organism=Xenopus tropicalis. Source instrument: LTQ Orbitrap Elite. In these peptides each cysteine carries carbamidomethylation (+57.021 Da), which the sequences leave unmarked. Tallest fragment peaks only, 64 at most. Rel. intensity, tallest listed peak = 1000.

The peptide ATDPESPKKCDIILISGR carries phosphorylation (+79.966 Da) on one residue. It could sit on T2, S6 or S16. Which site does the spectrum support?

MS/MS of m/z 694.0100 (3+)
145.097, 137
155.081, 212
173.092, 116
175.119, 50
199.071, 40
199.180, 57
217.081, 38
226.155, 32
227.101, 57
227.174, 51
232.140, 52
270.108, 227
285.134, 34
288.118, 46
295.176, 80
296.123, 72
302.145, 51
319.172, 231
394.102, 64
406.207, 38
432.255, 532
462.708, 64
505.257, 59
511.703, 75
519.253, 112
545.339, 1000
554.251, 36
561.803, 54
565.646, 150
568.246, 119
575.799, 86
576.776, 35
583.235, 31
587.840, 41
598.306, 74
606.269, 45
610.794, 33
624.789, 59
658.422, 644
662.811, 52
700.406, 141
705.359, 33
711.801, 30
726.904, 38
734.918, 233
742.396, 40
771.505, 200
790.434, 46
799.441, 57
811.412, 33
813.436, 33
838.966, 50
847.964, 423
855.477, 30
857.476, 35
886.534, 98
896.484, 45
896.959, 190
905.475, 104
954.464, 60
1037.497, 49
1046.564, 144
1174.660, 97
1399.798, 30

The ion evidence from b(2) at 173.092, y(15)++ at 896.959 and y(16)++ at 954.464 matches a modified S6 and not a modification on T2. Evidence: y(4) at 432.255, y(5) at 545.339 and y(6) at 658.422. Fits S6. Does not fit S16. The modified residue is S6: ATDPES[Phospho]PKKCDIILISGR.

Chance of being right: 99%
Peak labels:
  175.119 y(1)
  232.140 y(2)
  319.172 y(3)
  432.255 y(4)
  545.339 y(5)
  658.422 y(6)
  771.505 y(7)
  886.534 y(8)
  1046.564 y(9)
  1174.660 y(10)
  1399.798 y(12)
  700.406 y(12)++
  896.959 y(15)++
  598.306 y(15)+++
  954.464 y(16)++
  173.092 b(2)
  288.118 b(3)
  711.801 b(12)++
  302.145 y(3)-NH3
  734.918 y(13)-H3PO4++
  799.441 y(14)-H3PO4++
  847.964 y(15)-H3PO4++
  905.475 y(16)-H3PO4++
  155.081 b(2)-H2O
  270.108 b(3)-H2O
  583.235 b(6)-H3PO4
  606.269 b(11)-H3PO4++
  662.811 b(12)-H3PO4++
  145.097 a(2)
  199.071 int(TD-H2O)
  199.180 int(II-CO)
  217.081 int(TD)
  226.155 int(PK)
  227.101 int(PE)
  227.174 int(II)
  394.102 int(PES[Phospho])
  742.396 int(PKKCDI)